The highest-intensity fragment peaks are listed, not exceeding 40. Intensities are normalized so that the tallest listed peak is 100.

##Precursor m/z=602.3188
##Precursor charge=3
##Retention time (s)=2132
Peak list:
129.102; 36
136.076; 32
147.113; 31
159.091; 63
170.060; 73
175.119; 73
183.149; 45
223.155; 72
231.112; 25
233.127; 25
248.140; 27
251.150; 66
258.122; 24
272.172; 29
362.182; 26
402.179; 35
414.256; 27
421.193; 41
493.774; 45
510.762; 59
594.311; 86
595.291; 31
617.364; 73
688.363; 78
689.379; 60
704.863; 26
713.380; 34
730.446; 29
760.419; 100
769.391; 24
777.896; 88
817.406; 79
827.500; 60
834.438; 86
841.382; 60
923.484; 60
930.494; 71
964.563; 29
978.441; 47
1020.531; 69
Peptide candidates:
- HLEINPDHPIVETLR with a sodium ion in place of a proton (+21.982 Da); the site is not settled | 90%
Organism: Homo sapiens
Matched peaks:
m/z 175.119: y1
m/z 223.155: a2
m/z 251.150: b2
m/z 362.182: b3-H2O
m/z 414.256: y7(2+)
m/z 421.193: b7(2+)
m/z 617.364: y5
m/z 704.863: y12-NH3(2+)
m/z 713.380: y12(2+)
m/z 730.446: y6
m/z 769.391: y13-NH3(2+)
m/z 777.896: y13(2+)
m/z 827.500: y7
m/z 834.438: y14(2+)
m/z 841.382: b7
m/z 964.563: y8
m/z 978.441: b8

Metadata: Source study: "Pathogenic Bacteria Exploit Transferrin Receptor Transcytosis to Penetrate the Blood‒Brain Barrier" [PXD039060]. Sampled organism(s): Homo sapiens. Sample details: strain: HBMEC (human brain microvascular endothelial cells). The proteins had been digested by trypsin. How were the spectra acquired? On Q Exactive HF, using HCD.